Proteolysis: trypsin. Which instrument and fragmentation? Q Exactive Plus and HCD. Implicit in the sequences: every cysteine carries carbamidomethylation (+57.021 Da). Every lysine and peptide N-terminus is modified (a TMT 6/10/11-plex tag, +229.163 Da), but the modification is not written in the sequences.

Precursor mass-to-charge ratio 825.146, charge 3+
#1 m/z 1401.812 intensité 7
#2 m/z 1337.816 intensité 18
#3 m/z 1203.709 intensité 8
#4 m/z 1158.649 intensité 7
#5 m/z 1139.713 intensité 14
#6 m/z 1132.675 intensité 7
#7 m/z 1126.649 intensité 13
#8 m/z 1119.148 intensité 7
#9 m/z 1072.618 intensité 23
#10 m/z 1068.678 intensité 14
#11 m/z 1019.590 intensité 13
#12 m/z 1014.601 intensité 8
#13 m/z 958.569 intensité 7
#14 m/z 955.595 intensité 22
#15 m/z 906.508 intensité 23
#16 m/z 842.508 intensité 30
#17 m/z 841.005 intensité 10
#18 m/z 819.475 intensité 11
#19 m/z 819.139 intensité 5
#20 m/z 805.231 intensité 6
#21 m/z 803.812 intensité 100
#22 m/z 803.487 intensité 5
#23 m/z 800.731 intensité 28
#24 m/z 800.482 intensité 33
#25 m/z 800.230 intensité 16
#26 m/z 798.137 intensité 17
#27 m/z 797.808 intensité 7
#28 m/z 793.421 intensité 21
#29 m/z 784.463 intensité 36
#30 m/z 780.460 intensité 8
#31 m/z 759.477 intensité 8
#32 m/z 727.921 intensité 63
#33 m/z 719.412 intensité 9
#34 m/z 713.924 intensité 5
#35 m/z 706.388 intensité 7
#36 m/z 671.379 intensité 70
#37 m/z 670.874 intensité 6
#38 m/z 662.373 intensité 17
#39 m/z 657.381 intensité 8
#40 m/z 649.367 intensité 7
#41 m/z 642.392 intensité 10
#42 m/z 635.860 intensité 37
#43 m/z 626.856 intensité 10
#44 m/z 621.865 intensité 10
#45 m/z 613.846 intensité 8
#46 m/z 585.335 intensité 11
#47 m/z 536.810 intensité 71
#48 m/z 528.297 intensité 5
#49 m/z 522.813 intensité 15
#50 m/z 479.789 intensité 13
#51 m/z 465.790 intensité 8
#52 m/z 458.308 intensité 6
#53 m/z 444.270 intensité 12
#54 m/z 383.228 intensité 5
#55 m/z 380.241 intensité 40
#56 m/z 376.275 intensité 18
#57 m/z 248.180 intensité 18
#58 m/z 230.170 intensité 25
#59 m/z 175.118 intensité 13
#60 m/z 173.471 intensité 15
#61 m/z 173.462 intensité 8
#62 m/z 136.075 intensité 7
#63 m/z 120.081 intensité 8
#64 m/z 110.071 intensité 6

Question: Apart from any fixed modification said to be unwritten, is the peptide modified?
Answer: Yes. Modification entry: oxidation on M16.

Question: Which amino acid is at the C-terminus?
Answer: Arginine, symbol R.

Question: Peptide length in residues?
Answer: Number of residues: 19.

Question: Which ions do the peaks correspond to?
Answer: 175.12 is y1 +R, 649.37 is y5, 706.39 is y6 +G, 793.42 is y7 +S, 906.51 is y8 +L, 1019.59 is y9 +L, 1132.68 is y10 +L, 1203.71 is y11 +A, 1401.81 is y13 +PT, 759.48 is b3 +GKD, 380.24 is b3²⁺, 444.27 is b4²⁺ +Q, 958.57 is b5 +A, 479.79 is b5²⁺, 1072.62 is b6 +N, 536.81 is b6²⁺, 585.34 is b7²⁺ +P, 635.86 is b8²⁺ +T, 671.38 is b9²⁺ +A, 727.92 is b10²⁺ +L, 784.46 is b11²⁺ +L, 841.01 is b12²⁺ +L, 642.39 is y6-CH4SO, 842.51 is y8-CH4SO, 955.60 is y9-CH4SO, 1068.68 is y10-CH4SO, 1139.71 is y11-CH4SO, 1337.82 is y13-CH4SO, 528.30 is b6-NH3²⁺, 626.86 is b8-H2O²⁺, 662.37 is b9-H2O²⁺, 719.41 is b10-NH3²⁺, 803.81 is parent-CH4SO³⁺, 819.14 is parent-H2O³⁺, 819.48 is parent-NH3³⁺, 383.23 is internal-PTAL, 230.17 is cleaved tag

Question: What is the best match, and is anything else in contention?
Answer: GKDQANPTALLLSGTM(ox)LLR
How sure: 0.99
Other possibilities: n/a

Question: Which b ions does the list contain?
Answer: b3, b4, b5, b6, b7, b8, b9, b10, b11 and b12.

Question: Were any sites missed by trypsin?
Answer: 1, on the C-terminal side of K2.

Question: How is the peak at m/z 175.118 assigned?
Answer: Ion: y1. m/z: 175.118. Corresponds to the last residue (R), charge 1+.